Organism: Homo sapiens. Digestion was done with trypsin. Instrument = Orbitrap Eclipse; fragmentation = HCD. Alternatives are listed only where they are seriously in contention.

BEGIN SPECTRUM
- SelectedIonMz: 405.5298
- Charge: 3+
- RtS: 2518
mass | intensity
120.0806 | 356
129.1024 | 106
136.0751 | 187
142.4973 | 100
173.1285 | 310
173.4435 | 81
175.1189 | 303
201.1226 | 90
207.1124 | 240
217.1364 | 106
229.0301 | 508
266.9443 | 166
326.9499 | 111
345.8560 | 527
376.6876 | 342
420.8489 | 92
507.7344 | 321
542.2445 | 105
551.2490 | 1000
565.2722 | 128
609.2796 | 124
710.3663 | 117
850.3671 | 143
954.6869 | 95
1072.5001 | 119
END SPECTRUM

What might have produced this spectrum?
LSFDEEYRR
Confidence: 95%
Other possibilities: nothing close

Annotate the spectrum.
120.0806 immonium F | 136.0751 immonium Y | 173.1285 a2+ | 175.1189 y1+ | 201.1226 b2+ | 376.6876 y5++ | 507.7344 y7++ | 542.2445 y8-H2O++ | 551.2490 y8++ | 850.3671 y6-NH3+